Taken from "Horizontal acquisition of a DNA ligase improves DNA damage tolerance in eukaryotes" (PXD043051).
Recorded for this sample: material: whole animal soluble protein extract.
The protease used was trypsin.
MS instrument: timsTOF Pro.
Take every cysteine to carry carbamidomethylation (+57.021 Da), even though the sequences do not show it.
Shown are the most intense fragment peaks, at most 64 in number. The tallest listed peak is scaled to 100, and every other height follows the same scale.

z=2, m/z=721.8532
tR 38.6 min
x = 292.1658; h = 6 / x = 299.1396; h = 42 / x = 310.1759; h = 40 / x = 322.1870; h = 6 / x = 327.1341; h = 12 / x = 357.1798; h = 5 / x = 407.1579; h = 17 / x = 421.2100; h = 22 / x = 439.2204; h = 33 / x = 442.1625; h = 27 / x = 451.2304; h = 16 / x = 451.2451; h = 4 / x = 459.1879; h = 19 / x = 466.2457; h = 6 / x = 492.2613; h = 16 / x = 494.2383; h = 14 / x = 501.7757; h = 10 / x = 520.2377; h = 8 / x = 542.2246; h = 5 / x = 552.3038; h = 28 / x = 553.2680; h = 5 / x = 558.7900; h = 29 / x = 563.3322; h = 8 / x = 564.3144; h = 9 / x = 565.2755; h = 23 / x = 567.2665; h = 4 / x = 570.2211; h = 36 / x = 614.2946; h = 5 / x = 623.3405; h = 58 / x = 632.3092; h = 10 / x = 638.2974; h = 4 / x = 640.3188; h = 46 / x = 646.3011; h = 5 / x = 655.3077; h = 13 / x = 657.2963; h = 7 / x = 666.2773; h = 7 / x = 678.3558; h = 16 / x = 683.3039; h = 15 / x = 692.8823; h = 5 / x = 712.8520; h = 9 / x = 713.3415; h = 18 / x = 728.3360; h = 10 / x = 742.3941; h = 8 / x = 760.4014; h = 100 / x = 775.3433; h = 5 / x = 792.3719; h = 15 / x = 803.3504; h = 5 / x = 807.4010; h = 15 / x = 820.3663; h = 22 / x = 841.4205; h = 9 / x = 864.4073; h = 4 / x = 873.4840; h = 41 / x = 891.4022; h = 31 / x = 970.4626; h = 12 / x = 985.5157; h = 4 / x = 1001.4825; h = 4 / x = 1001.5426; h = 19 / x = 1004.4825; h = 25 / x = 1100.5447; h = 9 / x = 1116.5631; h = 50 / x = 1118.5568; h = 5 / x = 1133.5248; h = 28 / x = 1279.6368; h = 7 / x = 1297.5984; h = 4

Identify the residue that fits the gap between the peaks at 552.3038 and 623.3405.
The separation is 71.0367, consistent with alanine (A) at residue mass 71.0371.

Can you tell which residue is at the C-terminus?
Lysine, symbol K.

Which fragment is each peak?
310.1759: y2, 439.2204: y3, 552.3038: y4, 623.3405: y5, 760.4014: y6, 873.4840: y7, 1001.5426: y8, 1116.5631: y9, 558.7900: y9 2+, 1279.6368: y10, 640.3188: y10 2+, 327.1341: b2, 442.1625: b3, 570.2211: b4, 683.3039: b5, 820.3663: b6, 891.4022: b7, 1004.4825: b8, 1133.5248: b9, 567.2665: b9 2+, 292.1658: y2-H2O, 421.2100: y3-H2O, 742.3941: y6-H2O, 666.2773: b5-NH3, 494.2383: b8-NH3 2+, 299.1396: a2, 542.2246: a4, 655.3077: a5, 792.3719: a6, 712.8520: parent-H2O 2+, 713.3415: parent-NH3 2+, 322.1870: int. LHA, 357.1798: int. DQL, 407.1579: int. YDQ, 451.2304: int. HAIE, 520.2377: int. YDQL

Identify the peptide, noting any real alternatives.
YYDQLHAIEYK [near certain]

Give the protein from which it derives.
BRO1 domain-containing protein (EDS130_LOCUS12489, A0A814DHM3, Adineta ricciae), residues 68 to 78 (other genes whose proteins hold it: 7).